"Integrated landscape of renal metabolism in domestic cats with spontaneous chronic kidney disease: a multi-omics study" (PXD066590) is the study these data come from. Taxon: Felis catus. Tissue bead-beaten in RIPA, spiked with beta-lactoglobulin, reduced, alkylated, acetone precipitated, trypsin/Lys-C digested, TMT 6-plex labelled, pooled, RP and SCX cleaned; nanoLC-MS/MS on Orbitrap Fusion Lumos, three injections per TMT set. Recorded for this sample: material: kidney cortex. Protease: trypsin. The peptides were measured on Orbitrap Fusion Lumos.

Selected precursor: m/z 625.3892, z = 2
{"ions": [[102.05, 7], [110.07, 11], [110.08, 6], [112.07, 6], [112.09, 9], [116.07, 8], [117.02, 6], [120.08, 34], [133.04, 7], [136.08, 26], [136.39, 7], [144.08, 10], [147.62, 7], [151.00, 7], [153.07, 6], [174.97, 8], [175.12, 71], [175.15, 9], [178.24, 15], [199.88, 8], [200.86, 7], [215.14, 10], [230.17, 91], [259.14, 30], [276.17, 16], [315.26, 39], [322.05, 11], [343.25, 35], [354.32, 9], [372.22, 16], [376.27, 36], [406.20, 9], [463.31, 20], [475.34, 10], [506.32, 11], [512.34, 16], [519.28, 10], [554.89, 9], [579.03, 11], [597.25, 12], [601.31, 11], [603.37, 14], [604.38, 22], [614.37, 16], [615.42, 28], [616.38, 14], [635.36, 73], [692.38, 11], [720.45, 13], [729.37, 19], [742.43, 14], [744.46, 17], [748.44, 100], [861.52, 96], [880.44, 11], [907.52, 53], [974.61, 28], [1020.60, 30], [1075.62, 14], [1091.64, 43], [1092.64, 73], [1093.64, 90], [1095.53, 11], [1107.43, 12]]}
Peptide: [+229.1629]-LYELIITR
Chance of being right: 0.99
Next best: none in contention
Mods: a TMT 6/10/11-plex tag on the N-terminus; Chemical formula: C56[13C]4H101N12[15N]O15; Theoretical neutral mass: 1248.7645 Da; Precursor mass error: -0.5 ppm; Share of listed intensity explained: 54%; Cleavages seen: 7 of 7; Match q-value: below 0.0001; Protein match: Calpain-1 catalytic subunit (IARS1, A0ABI7ZY33); Species: Felis catus
Peaks accounted for:
102.05: imm. E
112.09: imm. R-NH3
136.08: imm. Y
175.12: y1
215.14: IT internal
230.17: tag ion
259.14: y2-NH3
276.17: y2
315.26: a1
343.25: b1
372.22: y3-NH3
406.20: YEL internal
506.32: b2
519.28: YELI internal
615.42: y5
616.38: precursor-H2O++
635.36: b3
720.45: a4
744.46: y6
748.44: b4
861.52: b5
907.52: y7
974.61: b6